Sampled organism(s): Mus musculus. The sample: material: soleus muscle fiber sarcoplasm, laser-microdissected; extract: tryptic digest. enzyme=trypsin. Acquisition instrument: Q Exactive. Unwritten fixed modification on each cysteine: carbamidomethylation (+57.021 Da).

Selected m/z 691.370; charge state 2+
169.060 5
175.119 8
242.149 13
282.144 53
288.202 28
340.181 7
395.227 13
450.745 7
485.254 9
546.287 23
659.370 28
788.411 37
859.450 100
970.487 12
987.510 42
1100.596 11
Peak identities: y1 175.119; y2 288.202; y4 546.287; y5 659.370; y6 788.411; y7 859.450; y8 987.510; y9 1100.596; b2 169.060; b3 282.144; b4 395.227; y8-NH3 970.487; y8-H2O²⁺ 485.254; internal LQ 242.149
Proposed peptide: AN[-17.0265]LLQAEIEELR
Assignment confidence: 0.75
Also possible: something else (0.25)
Neutral mass: 1380.725 Da